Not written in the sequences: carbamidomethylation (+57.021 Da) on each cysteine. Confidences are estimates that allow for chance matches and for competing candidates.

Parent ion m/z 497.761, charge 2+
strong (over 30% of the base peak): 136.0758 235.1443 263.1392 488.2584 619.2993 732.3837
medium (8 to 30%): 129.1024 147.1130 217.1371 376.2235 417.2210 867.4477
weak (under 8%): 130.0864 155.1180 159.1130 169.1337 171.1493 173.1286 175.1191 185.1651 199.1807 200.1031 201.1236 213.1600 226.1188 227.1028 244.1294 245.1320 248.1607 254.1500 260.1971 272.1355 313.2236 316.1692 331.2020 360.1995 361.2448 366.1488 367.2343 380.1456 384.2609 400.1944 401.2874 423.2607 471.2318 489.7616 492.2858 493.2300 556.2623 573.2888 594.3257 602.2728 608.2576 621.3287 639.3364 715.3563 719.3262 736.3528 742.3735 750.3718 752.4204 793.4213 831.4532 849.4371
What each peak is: y(1) at 175.1191, y(3) at 360.1995, y(4) at 417.2210, y(5) at 488.2584, y(6) at 619.2993, y(7) at 732.3837, y(8) at 831.4532, b(2) at 263.1392, b(3) at 376.2235, y(2)-NH3 at 272.1355, y(4)-NH3 at 400.1944, y(5)-NH3 at 471.2318, y(6)-NH3 at 602.2728, y(7)-NH3 at 715.3563, b(2)-H2O at 245.1320, a(2) at 235.1443, VI-CO internal at 185.1651, AGA internal at 200.1031, VI internal at 213.1600, IMA internal at 316.1692, immonium Y at 136.0758
Best hit: YVIMAGANR
Posterior probability: 99%
Lower-ranked matches: none in contention
Chemical formula: C43H71N13O12S
Theoretical neutral mass: 993.5066 Da
Matched intensity: 74%
Backbone bonds with an ion: 7 of 8
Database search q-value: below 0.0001
Residues the ladder does not order: A7-N8
Probably mixed in: KDLSEYIK, charge 2, m/z 498.27; its peaks: y(1) at 147.1130, b(2) at 244.1294, y(2) at 260.1971, y(3) at 423.2607, b(5) at 573.2888, y(5) at 639.3364, b(6) at 736.3528, y(6) at 752.4204, b(7) at 849.4371, y(7) at 867.4477

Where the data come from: The study's record names Sulfurospirillum multivorans and Sulfurospirillum cavolei NBRC 109482. Proteins were subjected to digestion with trypsin. How were the spectra acquired? On Orbitrap Fusion, using HCD.